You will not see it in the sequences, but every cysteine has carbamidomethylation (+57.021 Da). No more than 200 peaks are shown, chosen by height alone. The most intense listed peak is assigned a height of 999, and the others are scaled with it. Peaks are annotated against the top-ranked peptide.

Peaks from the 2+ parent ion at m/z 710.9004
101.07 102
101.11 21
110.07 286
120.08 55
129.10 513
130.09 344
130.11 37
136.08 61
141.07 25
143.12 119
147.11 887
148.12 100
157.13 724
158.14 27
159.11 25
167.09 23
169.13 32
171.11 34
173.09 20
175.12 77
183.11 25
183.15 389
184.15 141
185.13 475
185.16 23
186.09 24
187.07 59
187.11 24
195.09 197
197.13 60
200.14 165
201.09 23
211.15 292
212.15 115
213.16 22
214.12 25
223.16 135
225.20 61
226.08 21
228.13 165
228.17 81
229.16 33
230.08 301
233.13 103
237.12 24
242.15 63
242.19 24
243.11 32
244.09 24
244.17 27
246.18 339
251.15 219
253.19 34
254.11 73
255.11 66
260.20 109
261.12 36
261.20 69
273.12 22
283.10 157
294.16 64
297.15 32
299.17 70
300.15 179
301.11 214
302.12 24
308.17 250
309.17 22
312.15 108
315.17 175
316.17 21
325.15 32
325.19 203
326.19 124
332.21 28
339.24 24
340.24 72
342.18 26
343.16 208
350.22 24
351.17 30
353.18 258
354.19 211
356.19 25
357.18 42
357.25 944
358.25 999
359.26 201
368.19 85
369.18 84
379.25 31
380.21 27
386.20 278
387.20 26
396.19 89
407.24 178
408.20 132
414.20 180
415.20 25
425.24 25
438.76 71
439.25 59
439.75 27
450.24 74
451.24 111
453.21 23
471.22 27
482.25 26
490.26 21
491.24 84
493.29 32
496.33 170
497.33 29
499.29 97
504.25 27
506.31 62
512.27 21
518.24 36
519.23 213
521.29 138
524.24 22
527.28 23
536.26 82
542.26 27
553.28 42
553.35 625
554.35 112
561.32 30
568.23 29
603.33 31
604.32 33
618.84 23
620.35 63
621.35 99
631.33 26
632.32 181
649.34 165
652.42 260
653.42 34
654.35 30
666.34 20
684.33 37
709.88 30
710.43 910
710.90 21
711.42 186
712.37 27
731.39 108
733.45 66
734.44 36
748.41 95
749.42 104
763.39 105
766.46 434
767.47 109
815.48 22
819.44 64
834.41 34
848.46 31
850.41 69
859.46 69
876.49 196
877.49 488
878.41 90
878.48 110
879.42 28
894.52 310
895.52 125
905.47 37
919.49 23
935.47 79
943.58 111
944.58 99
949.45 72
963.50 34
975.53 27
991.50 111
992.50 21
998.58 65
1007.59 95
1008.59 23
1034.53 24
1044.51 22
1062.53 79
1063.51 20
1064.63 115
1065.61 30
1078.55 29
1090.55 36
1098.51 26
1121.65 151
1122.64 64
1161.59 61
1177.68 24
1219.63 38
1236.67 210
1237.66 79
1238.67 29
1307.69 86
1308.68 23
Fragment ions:
147.11,y(1)
246.18,y(2)
359.26,y(3)
496.33,y(4)
553.35,y(5)
652.42,y(6)
766.46,y(7)
894.52,y(8)
1064.63,y(10)
1121.65,y(11)
561.32,y(11)++
1236.67,y(12)
618.84,y(12)++
654.35,y(13)++
185.13,b(2)
300.15,b(3)
357.18,b(4)
414.20,b(5)
527.28,b(6)
1062.53,b(11)
129.10,y(1)-H2O
130.09,y(1)-NH3
228.17,y(2)-H2O
229.16,y(2)-NH3
877.49,y(8)-NH3
439.25,y(8)-NH3++
1219.63,y(12)-NH3
396.19,b(5)-H2O
1044.51,b(11)-H2O
157.13,a(2)
386.20,a(5)
499.29,a(6)
710.90,p++
228.13,internal GGI
230.08,internal DGG
244.09,internal ADG
294.16,internal VGH
299.17,internal GIQ
301.11,internal ADGG
308.17,internal GHI
342.18,internal QNV
343.16,internal DGGI
350.22,internal HIV
356.19,internal IQN
407.24,internal VGHI
408.20,internal NVGH
101.07,immonium Q
101.11,immonium K
110.07,immonium H
130.11,y(1)-H2O isotope
148.12,y(1) isotope
158.14,a(2) isotope
302.12,internal ADGG isotope
309.17,internal GHI isotope
387.20,a(5) isotope
415.20,b(5) isotope
439.75,y(8)-NH3++ isotope
497.33,y(4) isotope
554.35,y(5) isotope
653.42,y(6) isotope
895.52,y(8) isotope
1122.64,y(11) isotope
Proposed sequence: IADGGIQNVGHIVK [firm, 99%]
PTMs: none
Elemental formula: C62H105N19O19
Calculated mass: 1419.7834 Da
Error: +2.0 ppm
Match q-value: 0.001
Protein: Inosine-5'-monophosphate dehydrogenase (NCU03117, Q7SFX7)
Residues whose order the peaks leave open: none

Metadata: The sample was taken from Neurospora crassa. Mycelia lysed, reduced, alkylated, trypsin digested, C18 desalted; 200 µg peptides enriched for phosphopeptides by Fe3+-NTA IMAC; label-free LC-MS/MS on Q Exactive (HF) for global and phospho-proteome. Recorded for this sample: strain: FGSC 2489; genotype: wild type; medium: Vogel's salts, pre-grown on 2% sucrose; treatment: cellobiose; dose: 0.5%; time: 2 minute. The digesting enzyme was trypsin.